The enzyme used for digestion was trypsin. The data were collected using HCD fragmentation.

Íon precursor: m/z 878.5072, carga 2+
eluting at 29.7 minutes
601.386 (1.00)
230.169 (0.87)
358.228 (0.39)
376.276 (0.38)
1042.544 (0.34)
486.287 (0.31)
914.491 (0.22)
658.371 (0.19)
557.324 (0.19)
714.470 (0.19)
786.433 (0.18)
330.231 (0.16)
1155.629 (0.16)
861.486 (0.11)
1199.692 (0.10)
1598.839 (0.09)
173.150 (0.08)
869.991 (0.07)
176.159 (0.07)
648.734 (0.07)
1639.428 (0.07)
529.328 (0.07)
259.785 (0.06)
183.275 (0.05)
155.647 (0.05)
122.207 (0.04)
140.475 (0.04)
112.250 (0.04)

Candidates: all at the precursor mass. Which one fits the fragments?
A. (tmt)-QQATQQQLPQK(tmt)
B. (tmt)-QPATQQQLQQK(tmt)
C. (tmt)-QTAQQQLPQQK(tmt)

Choose A, (tmt)-QQATQQQLPQK(tmt). A count of matched b and y ions gives 12 for A, 2 for B and 5 for C.

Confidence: very strong
Fragment ions: 230.169 whole tag; 330.231 a1; 358.228 b1; 376.276 y1; 486.287 b2; 529.328 a3; 557.324 b3; 601.386 y3; 658.371 b4; 714.470 y4; 786.433 b5; 869.991 parent-17^2+; 914.491 b6; 1042.544 b7; 1155.629 b8; 1199.692 y8